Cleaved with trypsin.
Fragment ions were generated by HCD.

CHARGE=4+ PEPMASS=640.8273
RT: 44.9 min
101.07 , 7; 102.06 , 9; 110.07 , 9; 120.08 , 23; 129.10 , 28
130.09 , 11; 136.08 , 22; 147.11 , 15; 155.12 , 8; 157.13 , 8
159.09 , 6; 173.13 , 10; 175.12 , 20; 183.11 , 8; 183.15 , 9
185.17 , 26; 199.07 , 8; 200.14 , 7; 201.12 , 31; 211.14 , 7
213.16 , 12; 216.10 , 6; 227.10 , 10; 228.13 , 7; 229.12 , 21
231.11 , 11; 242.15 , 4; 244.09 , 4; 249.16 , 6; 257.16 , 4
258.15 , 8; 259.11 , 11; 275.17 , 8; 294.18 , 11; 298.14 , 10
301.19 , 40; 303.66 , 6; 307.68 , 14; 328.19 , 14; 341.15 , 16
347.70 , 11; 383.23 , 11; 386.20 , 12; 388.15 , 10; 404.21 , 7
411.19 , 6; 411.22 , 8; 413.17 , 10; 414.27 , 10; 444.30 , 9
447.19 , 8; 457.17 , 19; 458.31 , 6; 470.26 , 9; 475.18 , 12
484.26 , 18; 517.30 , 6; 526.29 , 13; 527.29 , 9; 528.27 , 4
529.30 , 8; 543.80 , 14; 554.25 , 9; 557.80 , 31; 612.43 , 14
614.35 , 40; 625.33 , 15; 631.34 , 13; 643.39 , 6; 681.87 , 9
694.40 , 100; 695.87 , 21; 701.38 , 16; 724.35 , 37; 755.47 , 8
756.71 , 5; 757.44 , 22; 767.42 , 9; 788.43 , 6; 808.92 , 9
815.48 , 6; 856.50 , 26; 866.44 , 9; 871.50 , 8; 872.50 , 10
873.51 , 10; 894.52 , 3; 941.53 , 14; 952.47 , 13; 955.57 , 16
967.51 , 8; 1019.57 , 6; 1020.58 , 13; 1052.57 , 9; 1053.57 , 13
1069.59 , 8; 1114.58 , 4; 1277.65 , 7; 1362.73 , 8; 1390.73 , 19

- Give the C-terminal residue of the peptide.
  Lysine, written K.

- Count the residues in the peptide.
  The peptide has 21 residues.

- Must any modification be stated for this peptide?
  None to report.

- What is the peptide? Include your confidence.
  YSNLRPVHFYIPENESPLEQK (very strong)

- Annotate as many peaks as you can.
  y5 at 614.35, b9^2 at 557.80, y1-18 at 129.10, imm(F) at 120.08, imm(Y) at 136.08, b11^2 at 695.87, b11 at 1390.73, b8^2 at 484.26, internal-PEN at 341.15, y6 at 701.38, y1 at 147.11, y5^2 at 307.68, y3-18 at 386.20, y1-17 at 130.09, imm(E) at 102.06, b13^2 at 808.92, imm(H) at 110.07, b8 at 967.51, a11 at 1362.73, y2-17 at 258.15, y2 at 275.17, imm(Q) at 101.07, b10 at 1277.65, y3 at 404.21, y4 at 517.30, y2-18 at 257.16, b9 at 1114.58

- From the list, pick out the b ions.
  b8, b9, b10, b11 and b13.

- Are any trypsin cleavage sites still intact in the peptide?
  Missed sites: 0.

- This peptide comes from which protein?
  Cytochrome c oxidase assembly factor 8 (COA8, Q96IL0, Homo sapiens), residues 75 to 95.